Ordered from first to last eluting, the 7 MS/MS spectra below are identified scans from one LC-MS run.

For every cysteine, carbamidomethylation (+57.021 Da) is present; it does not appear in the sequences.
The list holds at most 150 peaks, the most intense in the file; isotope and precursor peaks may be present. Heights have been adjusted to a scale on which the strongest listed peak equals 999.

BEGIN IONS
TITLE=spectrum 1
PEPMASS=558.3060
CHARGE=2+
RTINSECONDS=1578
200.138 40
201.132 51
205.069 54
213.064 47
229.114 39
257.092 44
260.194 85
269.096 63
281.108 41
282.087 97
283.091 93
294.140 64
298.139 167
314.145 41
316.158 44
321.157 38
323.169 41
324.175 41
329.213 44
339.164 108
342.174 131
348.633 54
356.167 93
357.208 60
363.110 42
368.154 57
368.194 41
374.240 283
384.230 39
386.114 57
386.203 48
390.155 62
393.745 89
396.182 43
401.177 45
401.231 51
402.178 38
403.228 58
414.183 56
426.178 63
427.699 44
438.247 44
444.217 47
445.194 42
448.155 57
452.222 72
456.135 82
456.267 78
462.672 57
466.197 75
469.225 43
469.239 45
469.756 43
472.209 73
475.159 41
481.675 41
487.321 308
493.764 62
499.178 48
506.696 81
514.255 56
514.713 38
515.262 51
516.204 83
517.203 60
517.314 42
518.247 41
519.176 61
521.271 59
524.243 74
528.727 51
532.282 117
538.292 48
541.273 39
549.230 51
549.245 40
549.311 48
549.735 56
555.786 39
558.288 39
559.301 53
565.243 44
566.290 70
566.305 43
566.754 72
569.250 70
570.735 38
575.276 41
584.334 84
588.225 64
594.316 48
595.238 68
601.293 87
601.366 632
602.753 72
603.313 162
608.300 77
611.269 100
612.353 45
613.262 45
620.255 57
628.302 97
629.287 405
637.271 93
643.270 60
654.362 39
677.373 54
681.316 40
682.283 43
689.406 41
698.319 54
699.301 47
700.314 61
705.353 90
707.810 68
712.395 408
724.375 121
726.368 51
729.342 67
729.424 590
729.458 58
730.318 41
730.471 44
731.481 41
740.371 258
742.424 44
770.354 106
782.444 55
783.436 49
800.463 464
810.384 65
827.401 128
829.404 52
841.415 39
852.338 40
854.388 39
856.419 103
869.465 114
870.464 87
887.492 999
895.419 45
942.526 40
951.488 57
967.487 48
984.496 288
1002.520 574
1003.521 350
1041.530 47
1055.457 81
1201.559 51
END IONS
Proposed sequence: IDSAQNINIK (confidence 99%)
Mods: none; Calculated mass: 1114.5982 Da; Bonds covered: 8 of 9; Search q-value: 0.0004; Order not shown by the fragments: I9-K10
Peak identities:
- 260.194: y2+
- 374.240: y3+
- 487.321: y4+
- 601.366: y5+
- 729.424: y6+
- 800.463: y7+
- 887.492: y8+
- 1002.520: y9+
- 229.114: b2+
- 629.287: b6+
- 856.419: b8+
- 357.208: y3-NH3+
- 584.334: y5-NH3+
- 712.395: y6-NH3+
- 783.436: y7-NH3+
- 984.496: y9-H2O+
- 298.139: b3-H2O+
- 611.269: b6-H2O+
- 951.488: b9-H2O+
- 601.293: a6+
- 314.145: int. AQN
- 342.174: int. NIN
- 401.177: int. SAQN
- 1003.521: y9+ isotope

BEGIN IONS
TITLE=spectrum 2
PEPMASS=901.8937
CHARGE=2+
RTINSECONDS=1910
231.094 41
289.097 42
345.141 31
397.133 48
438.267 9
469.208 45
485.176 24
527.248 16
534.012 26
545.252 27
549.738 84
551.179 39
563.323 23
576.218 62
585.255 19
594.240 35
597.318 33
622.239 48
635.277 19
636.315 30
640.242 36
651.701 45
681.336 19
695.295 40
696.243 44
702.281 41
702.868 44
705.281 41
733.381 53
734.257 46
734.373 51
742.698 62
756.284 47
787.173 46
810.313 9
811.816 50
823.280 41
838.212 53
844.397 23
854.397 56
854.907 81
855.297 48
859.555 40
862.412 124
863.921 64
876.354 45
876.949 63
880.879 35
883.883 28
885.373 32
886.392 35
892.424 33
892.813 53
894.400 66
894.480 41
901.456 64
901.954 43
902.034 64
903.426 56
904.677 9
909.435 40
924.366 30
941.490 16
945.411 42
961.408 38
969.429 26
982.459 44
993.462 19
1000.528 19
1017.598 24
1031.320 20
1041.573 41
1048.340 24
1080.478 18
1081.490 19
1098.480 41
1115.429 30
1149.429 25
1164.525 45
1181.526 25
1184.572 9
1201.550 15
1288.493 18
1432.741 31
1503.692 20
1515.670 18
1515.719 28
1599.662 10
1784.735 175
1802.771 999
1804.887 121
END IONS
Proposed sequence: CQFWTSMEPHQHSK (confidence 90%)
Mods: only the fixed ones; Calculated mass: 1801.7665 Da; Bonds covered: 7 of 13; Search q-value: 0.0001; Order not shown by the fragments: C1-Q2, F3-W4, H10-K14
Peak identities:
- 636.315: y5+
- 733.381: y6+
- 862.412: y7+
- 993.462: y8+
- 1080.478: y9+
- 1181.526: y10+
- 289.097: b2+
- 622.239: b4+
- 810.313: b6+
- 844.397: y7-H2O+
- 1164.525: y10-NH3+
- 705.281: b5-H2O+
- 1149.429: b9-H2O+
- 1802.771: precursor+
- 1081.490: y9+ isotope

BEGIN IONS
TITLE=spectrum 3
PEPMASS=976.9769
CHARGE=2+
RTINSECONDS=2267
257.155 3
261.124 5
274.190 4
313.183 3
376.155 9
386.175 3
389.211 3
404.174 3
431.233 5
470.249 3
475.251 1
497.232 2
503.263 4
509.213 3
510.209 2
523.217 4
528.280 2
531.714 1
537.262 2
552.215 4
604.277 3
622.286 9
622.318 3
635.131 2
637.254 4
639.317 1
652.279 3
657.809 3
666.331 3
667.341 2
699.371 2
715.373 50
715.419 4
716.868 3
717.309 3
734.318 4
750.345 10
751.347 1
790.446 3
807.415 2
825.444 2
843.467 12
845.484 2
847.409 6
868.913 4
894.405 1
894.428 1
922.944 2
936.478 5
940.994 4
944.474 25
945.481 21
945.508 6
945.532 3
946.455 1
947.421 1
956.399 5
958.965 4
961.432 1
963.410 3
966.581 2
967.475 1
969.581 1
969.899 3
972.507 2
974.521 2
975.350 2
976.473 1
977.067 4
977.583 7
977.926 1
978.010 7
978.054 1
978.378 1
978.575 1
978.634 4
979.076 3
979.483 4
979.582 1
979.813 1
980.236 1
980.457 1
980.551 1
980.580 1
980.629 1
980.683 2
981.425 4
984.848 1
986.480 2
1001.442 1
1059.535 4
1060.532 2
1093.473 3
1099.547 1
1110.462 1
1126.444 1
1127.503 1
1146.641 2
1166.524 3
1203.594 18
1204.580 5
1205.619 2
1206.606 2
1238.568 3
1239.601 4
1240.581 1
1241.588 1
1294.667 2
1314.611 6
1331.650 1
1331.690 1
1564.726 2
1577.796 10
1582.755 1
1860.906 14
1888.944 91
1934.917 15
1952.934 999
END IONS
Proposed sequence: M[Oxidation]LDFVQGSSEKPQTDVR (confidence 90%)
Mods: oxidation on M1; Calculated mass: 1951.9309 Da; Bonds covered: 11 of 16; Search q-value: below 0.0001; Order not shown by the fragments: M1-L2, G7-S8, P12-T14, V16-R17
Peak identities:
- 274.190: y2+
- 389.211: y3+
- 715.373: y6+
- 843.467: y7+
- 972.507: y8+
- 1059.535: y9+
- 1203.594: y11+
- 1331.650: y12+
- 666.331: y12++
- 1577.796: y14+
- 261.124: b2+
- 376.155: b3+
- 523.217: b4+
- 622.286: b5+
- 750.345: b6+
- 894.405: b8+
- 981.425: b9+
- 1110.462: b10+
- 1238.568: b11+
- 1564.726: b14+
- 1314.611: y12-NH3+
- 657.809: y12-NH3++
- 604.277: b5-H2O+
- 1952.934: precursor+
- 751.347: b6+ isotope
- 1060.532: y9+ isotope

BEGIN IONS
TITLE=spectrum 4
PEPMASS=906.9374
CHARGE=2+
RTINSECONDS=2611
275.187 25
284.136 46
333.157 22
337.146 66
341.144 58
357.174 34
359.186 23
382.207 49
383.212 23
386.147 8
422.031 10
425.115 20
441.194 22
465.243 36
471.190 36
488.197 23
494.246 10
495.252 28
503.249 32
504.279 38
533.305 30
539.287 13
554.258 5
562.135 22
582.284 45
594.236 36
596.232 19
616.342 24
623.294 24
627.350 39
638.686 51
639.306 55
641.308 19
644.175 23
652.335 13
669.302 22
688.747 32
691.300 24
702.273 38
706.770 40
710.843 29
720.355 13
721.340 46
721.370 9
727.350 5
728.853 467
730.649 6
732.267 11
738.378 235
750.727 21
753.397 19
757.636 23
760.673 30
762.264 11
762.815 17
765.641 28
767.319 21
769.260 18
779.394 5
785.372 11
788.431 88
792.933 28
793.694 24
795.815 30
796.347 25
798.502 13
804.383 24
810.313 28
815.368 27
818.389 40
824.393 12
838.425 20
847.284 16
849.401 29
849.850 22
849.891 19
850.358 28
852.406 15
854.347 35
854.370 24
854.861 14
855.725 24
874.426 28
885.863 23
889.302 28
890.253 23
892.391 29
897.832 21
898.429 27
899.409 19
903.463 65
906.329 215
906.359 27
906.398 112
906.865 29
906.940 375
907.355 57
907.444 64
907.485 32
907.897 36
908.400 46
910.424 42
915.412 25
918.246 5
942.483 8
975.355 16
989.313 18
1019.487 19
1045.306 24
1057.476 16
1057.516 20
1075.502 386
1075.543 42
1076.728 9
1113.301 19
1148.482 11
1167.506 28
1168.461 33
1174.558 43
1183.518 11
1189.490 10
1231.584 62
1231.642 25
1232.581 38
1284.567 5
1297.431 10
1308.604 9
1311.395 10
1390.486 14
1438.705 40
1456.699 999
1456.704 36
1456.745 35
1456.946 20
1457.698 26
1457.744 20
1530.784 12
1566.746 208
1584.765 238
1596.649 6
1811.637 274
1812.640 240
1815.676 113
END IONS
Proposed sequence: VEQPQGVGDDTALNDVR (confidence 99%)
Mods: none; Calculated mass: 1811.8650 Da; Bonds covered: 9 of 16; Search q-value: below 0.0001; Order not shown by the fragments: V1-E2, P4-Q5, G8-D9, T11-A12, N14-R17
Peak identities:
- 503.249: y4+
- 616.342: y5+
- 788.431: y7+
- 903.463: y8+
- 1075.502: y10+
- 1174.558: y11+
- 1231.584: y12+
- 1456.704: y14+
- 728.853: y14++
- 1584.765: y15+
- 357.174: b3+
- 582.284: b5+
- 639.306: b6+
- 738.378: b7+
- 910.424: b9+
- 1057.476: y10-H2O+
- 1438.705: y14-H2O+
- 1566.746: y15-H2O+
- 720.355: b7-H2O+
- 721.340: b7-NH3+
- 898.429: precursor-NH3++
- 906.940: precursor++
- 382.207: int. PQGV
- 554.258: int. PQGVGD
- 383.212: int. PQGV isotope
- 907.444: precursor++ isotope
- 1232.581: y12+ isotope
- 1457.698: y14+ isotope

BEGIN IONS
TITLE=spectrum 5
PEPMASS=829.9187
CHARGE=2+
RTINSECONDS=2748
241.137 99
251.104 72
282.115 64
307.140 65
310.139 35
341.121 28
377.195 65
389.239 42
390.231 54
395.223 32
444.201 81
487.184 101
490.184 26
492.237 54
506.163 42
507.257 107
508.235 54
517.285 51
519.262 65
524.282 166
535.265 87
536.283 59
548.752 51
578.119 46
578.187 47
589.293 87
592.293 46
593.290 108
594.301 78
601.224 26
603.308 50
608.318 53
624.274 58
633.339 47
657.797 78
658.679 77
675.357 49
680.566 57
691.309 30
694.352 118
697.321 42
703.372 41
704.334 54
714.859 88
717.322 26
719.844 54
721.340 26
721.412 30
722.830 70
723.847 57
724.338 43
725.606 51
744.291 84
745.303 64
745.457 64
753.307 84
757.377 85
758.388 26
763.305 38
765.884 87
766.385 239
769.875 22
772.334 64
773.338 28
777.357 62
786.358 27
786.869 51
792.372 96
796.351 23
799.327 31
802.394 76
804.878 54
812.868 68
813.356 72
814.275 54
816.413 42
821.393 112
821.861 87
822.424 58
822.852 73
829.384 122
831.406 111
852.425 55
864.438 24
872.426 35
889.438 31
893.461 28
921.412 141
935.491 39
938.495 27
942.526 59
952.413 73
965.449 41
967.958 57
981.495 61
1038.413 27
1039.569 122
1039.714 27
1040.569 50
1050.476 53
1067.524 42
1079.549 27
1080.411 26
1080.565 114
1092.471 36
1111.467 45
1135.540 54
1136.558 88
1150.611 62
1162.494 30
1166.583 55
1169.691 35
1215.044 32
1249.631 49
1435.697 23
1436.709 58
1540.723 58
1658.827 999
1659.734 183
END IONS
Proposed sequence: AGPGQLTLEAESDSGVK (confidence 90%)
Mods: none; Calculated mass: 1657.8159 Da; Bonds covered: 7 of 16; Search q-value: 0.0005; Order not shown by the fragments: A1-G2, P3-L6, T7-L8, S12-D13, S14-K17
Peak identities:
- 390.231: y4+
- 592.293: y6+
- 721.340: y7+
- 792.372: y8+
- 921.412: y9+
- 1135.540: y11+
- 765.884: y15++
- 524.282: b6+
- 938.495: b10+
- 1067.524: b11+
- 757.377: y15-NH3++
- 507.257: b6-NH3+
- 1136.558: b12-H2O+
- 821.393: precursor-NH3++
- 1658.827: precursor+

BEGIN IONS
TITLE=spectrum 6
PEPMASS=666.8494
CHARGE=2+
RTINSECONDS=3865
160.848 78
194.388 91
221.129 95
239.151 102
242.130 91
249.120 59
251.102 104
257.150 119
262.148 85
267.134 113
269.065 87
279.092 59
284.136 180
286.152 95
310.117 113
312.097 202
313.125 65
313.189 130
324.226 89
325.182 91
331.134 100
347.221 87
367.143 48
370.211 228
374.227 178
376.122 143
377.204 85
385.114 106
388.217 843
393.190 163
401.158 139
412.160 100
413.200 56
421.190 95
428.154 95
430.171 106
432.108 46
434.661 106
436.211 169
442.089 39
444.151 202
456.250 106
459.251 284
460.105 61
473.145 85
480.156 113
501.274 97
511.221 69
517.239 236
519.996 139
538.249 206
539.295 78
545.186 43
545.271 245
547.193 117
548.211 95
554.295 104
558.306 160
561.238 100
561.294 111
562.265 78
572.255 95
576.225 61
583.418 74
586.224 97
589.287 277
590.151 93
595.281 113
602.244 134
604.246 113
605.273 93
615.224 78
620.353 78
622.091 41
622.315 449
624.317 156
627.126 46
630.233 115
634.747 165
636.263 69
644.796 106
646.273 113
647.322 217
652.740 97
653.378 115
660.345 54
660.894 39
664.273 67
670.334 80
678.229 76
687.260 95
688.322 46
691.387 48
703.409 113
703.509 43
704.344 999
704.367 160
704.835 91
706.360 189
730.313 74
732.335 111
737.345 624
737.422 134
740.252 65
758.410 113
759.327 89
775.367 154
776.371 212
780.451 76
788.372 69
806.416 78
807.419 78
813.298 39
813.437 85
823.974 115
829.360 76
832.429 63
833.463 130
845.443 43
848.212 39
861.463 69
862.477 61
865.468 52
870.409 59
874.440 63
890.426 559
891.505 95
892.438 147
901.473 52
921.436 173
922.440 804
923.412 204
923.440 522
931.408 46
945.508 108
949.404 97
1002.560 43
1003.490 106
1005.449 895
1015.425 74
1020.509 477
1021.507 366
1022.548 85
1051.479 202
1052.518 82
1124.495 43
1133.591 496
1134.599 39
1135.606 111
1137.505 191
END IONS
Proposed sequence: AQIVDDAFNLAR (confidence 90%)
Mods: none; Calculated mass: 1331.6834 Da; Bonds covered: 6 of 11; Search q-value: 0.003; Order not shown by the fragments: A1-Q2, F8-R12
Peak identities:
- 620.353: y5+
- 691.387: y6+
- 806.416: y7+
- 921.436: y8+
- 1020.509: y9+
- 1133.591: y10+
- 313.189: b3+
- 456.250: y4-NH3+
- 1003.490: y9-NH3+
- 558.306: y10-H2O++
- 622.315: y11-H2O++
- 807.419: y7+ isotope
- 1021.507: y9+ isotope
- 1134.599: y10+ isotope

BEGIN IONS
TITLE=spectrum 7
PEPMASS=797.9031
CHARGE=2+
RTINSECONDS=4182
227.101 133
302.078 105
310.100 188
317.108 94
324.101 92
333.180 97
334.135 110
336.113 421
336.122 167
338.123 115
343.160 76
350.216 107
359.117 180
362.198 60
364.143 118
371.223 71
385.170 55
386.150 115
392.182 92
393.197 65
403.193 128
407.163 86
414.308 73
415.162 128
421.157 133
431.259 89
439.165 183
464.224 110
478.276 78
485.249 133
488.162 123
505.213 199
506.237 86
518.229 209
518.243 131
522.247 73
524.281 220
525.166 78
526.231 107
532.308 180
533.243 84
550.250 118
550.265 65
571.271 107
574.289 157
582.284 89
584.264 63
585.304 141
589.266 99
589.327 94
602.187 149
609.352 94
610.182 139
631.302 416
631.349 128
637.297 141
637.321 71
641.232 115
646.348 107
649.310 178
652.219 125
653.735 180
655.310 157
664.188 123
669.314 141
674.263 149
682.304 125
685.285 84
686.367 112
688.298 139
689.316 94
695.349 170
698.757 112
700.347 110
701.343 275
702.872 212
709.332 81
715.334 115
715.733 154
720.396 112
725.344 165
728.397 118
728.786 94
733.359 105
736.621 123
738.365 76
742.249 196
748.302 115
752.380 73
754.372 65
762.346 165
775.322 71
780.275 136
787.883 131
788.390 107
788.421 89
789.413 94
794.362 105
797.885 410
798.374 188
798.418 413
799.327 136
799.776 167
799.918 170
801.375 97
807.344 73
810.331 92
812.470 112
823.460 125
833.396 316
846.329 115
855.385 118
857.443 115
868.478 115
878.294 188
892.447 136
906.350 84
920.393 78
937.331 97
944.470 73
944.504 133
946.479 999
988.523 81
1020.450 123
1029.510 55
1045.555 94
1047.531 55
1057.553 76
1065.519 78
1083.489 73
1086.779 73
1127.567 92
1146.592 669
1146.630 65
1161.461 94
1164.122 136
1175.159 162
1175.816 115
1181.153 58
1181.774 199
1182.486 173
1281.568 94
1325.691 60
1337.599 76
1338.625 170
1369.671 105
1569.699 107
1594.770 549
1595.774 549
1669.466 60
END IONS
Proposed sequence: GDYITVLDENIASGK (confidence 90%)
Mods: none; Calculated mass: 1593.7886 Da; Bonds covered: 7 of 14; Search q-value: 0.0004; Order not shown by the fragments: G1-Y3, D8-E9, N10-I11, A12-K15
Peak identities:
- 362.198: y4+
- 589.327: y6+
- 833.396: y8+
- 946.479: y9+
- 1045.555: y10+
- 1146.592: y11+
- 336.122: b3+
- 550.250: b5+
- 649.310: b6+
- 700.347: y7-H2O+
- 701.343: y7-NH3+
- 702.872: y13-H2O++
- 631.302: b6-H2O+
- 359.117: int. DEN
- 392.182: int. DYI

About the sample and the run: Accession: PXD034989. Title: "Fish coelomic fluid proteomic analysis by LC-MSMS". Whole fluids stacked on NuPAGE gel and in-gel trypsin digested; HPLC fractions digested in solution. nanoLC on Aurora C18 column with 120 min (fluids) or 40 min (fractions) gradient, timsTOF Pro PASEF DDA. Protease used: trypsin. Run on timsTOF Pro.